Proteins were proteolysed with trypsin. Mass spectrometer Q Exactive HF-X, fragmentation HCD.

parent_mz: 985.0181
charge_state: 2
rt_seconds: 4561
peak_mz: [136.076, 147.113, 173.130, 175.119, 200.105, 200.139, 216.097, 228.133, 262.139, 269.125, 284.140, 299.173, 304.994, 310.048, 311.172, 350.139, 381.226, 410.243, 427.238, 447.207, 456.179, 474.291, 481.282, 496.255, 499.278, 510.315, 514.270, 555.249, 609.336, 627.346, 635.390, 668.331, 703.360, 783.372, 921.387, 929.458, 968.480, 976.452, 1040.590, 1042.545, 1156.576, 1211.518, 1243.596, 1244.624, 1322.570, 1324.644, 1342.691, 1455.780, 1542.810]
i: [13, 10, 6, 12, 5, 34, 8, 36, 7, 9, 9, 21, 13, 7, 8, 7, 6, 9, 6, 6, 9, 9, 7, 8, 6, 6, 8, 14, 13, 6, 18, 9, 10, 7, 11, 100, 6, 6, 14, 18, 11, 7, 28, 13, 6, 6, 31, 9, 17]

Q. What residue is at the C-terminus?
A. K, that is, lysine.

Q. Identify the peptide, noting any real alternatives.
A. NIAQSIVSNIPENDIVDK
P(correct): 0.99

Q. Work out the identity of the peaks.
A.
929.458 y8+
228.133 b2+
200.139 a2+
1342.691 y12+
1243.596 y11+
299.173 b3+
1042.545 y9+
1542.810 y14+
1040.590 b10+
609.336 b6-H2O+
1156.576 y10+
703.360 y6+
147.113 y1+
1455.780 y13+
668.331 internal PENDIV
474.291 y4+
496.255 b5-H2O+
216.097 internal QS
514.270 b5+
262.139 y2+
427.238 b4+
627.346 b6+
200.105 internal AQ

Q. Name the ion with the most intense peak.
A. Peak at m/z 929.458, assigned y8+: the last 8 residues (PENDIVDK), charge 1+.

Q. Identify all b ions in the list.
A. b2, b3, b4, b5, b6 and b10.